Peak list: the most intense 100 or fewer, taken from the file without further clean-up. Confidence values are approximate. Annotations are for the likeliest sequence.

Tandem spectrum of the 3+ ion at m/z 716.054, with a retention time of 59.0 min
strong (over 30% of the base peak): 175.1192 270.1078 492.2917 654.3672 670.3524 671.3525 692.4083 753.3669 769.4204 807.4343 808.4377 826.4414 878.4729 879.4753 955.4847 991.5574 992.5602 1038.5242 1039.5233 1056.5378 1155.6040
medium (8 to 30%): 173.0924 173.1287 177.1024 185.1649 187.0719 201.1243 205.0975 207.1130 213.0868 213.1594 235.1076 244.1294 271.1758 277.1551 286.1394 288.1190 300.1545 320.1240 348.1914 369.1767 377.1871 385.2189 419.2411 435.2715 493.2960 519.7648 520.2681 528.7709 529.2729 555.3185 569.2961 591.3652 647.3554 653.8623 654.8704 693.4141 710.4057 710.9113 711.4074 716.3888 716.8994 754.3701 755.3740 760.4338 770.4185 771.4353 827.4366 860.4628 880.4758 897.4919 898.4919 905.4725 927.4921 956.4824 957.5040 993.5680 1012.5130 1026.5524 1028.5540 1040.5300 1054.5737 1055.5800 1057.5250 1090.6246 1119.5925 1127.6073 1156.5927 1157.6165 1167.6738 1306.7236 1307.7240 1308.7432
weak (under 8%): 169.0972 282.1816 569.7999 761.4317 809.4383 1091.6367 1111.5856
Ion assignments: y1 (175.1192), y3 (435.2715), y4 (492.2917), y5 (591.3652), y6 (692.4083), y7 (807.4343), y8 (878.4729), y9 (991.5574), y10 (1090.6246), b3 (385.2189), b5 (555.3185), b6 (670.3524), b7 (769.4204), b8 (826.4414), b9 (955.4847), b10 (1056.5378), b10 2+ (528.7709), b11 (1155.6040), y2-NH3 (271.1758), y8-H2O (860.4628), b10-H2O (1038.5242), b10-H2O 2+ (519.7648), b11-H2O 2+ (569.2961), a9 (927.4921), a11 (1127.6073), internal-TV-CO (173.1287), internal-GF-CO (177.1024), internal-VL-CO (185.1649), internal-AD (187.0719), internal-TV (201.1243), internal-GF (205.0975), internal-VL (213.1594), internal-GET-H2O (270.1078), internal-DVA (286.1394), internal-GET (288.1190), internal-LAD (300.1545), y4 13C (493.2960), b10-H2O 2+ 13C (520.2681), b11-H2O 2+ 13C (569.7999), b6 13C (671.3525), y6 13C (693.4141), b7 13C (770.4185), y7 13C (808.4377), y7 13C2 (809.4383), y8 13C (879.4753), y8 13C2 (880.4758), b9 13C (956.4824), y9 13C (992.5602), y9 13C2 (993.5680), b10-H2O 13C (1039.5233), b10-H2O 13C2 (1040.5300), y10 13C (1091.6367)
Sequence: RIDVADVGETVLADTVGFIR [99%]
Modified residues: none
Calculated mass: 2145.1430 Da
Explained intensity: 67%
Backbone bonds with an ion: 15 of 19
Neutral mass: 2145.140 Da
Order taken from the database: R1-D3, V4-A5, F18-I19

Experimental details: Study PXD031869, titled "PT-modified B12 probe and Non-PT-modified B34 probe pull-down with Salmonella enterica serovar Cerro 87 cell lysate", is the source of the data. Sample: Salmonella enterica subsp. enterica serovar Cerro. Recorded for this sample: strain: Cerro 87; material: cell lysate pull-down; medium: LB; treatment: PT-modified DNA probe B12 pull-down. For digestion, trypsin was used. Instrument | Q Exactive.